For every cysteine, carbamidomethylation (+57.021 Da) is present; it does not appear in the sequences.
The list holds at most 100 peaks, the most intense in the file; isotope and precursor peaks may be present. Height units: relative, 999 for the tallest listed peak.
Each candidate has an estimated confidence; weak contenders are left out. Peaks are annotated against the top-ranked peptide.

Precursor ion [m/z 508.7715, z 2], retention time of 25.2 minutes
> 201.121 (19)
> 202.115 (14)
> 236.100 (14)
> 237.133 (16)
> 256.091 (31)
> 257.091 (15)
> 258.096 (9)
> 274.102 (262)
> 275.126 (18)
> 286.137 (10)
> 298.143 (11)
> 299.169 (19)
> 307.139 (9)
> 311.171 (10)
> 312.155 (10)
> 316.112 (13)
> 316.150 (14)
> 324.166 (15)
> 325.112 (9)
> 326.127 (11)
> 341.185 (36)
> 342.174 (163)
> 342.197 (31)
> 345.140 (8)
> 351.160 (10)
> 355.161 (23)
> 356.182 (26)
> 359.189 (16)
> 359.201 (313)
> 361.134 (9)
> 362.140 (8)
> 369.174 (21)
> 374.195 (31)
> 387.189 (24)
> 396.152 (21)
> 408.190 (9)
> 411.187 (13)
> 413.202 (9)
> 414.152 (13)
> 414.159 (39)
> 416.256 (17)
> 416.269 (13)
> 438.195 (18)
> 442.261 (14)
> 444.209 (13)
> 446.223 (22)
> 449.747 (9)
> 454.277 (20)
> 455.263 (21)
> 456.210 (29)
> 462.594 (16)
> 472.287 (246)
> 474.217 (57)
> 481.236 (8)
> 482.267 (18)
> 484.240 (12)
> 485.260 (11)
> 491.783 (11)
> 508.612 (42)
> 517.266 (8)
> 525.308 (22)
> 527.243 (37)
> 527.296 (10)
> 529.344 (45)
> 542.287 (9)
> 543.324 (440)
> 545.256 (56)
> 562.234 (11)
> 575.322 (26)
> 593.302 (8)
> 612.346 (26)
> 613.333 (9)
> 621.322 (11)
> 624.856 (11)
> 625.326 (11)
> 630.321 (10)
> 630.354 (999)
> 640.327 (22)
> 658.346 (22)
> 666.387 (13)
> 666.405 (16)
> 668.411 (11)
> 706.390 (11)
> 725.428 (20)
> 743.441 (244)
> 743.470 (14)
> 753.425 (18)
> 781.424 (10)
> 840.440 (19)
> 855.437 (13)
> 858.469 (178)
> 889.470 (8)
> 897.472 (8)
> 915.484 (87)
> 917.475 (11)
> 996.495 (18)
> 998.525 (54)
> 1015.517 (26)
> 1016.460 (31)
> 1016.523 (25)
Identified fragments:
359.201 y3
472.287 y4
543.324 y5
630.354 y6
743.441 y7
858.469 y8
915.484 y9
274.102 b3
387.189 b4
474.217 b5
545.256 b6
658.346 b7
342.174 y3-17
454.277 y4-18
455.263 y4-17
525.308 y5-18
612.346 y6-18
613.333 y6-17
725.428 y7-18
840.440 y8-18
897.472 y9-18
256.091 b3-18
369.174 b4-18
456.210 b5-18
527.243 b6-18
640.327 b7-18
359.189 a4
446.223 a5
201.121 internal LS
286.137 internal GDL
316.150 internal DLS
Assignment: TGDLSALPSR
Probability: 99%
Elemental formula: C42H73N13O16
Calculated monoisotopic mass: 1015.5298 Da
Precursor error: -1.4 ppm
Protein: FeS assembly protein SufD (sufD, A0A0H3C7S9)
Order not fixed by the main ion series: P8-R10

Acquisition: Sample: Caulobacter vibrioides NA1000. Experimental condition: strain: NA1000; material: whole cells. The protease used was trypsin. These spectra were measured on timsTOF Pro.